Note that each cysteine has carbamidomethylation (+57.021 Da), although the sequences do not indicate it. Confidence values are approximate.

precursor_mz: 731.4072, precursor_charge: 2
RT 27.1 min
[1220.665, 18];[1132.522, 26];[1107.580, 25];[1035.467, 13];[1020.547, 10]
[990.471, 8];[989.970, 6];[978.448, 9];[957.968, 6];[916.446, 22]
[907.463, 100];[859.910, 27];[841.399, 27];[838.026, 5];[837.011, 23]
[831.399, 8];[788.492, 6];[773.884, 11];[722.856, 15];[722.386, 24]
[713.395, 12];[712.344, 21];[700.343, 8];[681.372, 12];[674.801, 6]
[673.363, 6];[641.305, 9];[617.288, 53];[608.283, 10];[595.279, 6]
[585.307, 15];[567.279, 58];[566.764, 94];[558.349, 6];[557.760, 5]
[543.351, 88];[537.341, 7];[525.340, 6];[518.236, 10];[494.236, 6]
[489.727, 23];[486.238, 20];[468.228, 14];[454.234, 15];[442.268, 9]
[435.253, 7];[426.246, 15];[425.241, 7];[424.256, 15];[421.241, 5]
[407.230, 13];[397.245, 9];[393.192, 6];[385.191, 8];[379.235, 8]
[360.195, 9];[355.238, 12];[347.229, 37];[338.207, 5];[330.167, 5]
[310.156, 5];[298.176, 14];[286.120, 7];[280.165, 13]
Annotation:
y4	426.246
y7	681.372
y9	907.463
y9^2	454.234
y10	1020.547
y11	1107.580
y12	1220.665
b3	355.238
b4	442.268
b3-NH3	338.207
b4-H2O	424.256
b4-NH3	425.241
b5-H2O	537.341
internal-SLP-H2O	280.165
internal-SLP	298.176
Proposed peptides:
1. QLLSLPEGPTPPGR (90%)
Modifications: none; Matched intensity: 25%; Bonds covered: 6 of 13; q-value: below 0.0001; Protein match: Fibril biogenesis regulator DifC (difC, Q1CXR2); Precursor neutral mass: 1460.800 Da; Stretches of unproven order: Q1-L2, P6-E7, G8-T10, P11-R14

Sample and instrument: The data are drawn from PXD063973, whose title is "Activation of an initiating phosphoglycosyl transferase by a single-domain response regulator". Source species: Myxococcus xanthus DK 1622. Sample details: strain: DK1622 background; material: cells. The digest was prepared with trypsin. Tandem mass spectra were obtained on Orbitrap Exploris 480 by means of HCD fragmentation.